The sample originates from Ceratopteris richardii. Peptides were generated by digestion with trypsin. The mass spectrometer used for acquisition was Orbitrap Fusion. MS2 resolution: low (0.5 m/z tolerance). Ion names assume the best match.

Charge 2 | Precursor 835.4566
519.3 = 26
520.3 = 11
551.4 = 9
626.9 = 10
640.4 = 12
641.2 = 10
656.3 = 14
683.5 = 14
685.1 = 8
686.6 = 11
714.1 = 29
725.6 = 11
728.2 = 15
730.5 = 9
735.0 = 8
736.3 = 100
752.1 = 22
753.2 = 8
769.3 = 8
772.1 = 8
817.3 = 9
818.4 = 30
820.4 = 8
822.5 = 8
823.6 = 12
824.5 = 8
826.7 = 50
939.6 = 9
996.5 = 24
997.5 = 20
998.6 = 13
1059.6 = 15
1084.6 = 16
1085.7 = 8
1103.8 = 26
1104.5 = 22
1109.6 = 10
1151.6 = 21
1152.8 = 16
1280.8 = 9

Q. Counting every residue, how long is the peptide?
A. 15 residues.

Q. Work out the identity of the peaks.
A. 826.7 precursor-H2O++, 714.1 y13++, 519.3 y4, 996.5 y9 or b10-H2O, 1151.6 b11, 1152.8 b11 isotope, 656.3 y5 or b6-H2O, 640.4 y12++, 520.3 y4 isotope, 1109.6 y10, 939.6 y8, 769.3 y6

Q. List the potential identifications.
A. NEFGLLGVALHPQFK (99%)

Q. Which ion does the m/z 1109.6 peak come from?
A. That's y10 at m/z 1109.6, in other words the last 10 residues (LGVALHPQFK), charge 1+.

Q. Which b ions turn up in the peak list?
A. b11.

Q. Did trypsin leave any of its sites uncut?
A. Missed cleavages: none.

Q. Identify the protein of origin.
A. Glucose/Sorbosone dehydrogenase domain-containing protein (KP509_27G037200, A0A8T2RI07), residues 270 to 284.